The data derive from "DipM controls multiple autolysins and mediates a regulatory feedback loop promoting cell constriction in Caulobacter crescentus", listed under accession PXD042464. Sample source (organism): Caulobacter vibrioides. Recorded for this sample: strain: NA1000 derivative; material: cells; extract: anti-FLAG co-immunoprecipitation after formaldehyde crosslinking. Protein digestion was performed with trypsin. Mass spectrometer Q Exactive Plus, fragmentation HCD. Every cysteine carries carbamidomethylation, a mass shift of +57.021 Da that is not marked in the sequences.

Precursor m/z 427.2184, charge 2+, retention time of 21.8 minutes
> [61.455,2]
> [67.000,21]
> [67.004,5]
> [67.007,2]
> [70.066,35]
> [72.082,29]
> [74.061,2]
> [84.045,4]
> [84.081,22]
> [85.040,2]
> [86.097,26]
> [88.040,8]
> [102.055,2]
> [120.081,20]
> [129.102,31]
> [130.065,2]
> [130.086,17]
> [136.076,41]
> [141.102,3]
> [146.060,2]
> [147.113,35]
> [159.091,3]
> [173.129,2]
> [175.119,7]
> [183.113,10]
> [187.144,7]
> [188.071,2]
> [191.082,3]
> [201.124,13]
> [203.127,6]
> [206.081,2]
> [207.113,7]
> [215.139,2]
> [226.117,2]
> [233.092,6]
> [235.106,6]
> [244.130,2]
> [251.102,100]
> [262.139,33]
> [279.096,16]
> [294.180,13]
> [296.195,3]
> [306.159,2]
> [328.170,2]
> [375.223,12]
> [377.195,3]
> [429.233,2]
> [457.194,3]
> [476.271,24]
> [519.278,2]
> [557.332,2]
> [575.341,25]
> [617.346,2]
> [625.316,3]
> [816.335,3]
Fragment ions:
mz,ion
147.113,y1 +K
262.139,y2 +D
375.223,y3 +L
476.271,y4 +T
575.341,y5 +V
279.096,b2 +DY
129.102,y1-H2O
130.086,y1-NH3
244.130,y2-H2O
557.332,y5-H2O
88.040,a1
251.102,a2
173.129,VT-CO internal
183.113,VT-H2O internal
187.144,TL-CO internal
201.124,VT internal
215.139,TL internal
429.233,VTLD internal
72.082,V immonium
74.061,T immonium
84.081,K-NH3 immonium
86.097,L/I immonium
136.076,Y immonium
Proposed peptide: DYVTLDK, probability 99%
Theoretical neutral mass: 852.4229 Da
Precursor mass error: -0.8 ppm
Matched intensity: 72%
Backbone bonds with an ion: 5 of 6
Protein match: Citrate synthase (CCNA_01983, A0A0H3C985)
Protein positions: 419-425
Precursor neutral mass: 852.422 Da
Order not fixed by the main ion series: D1-Y2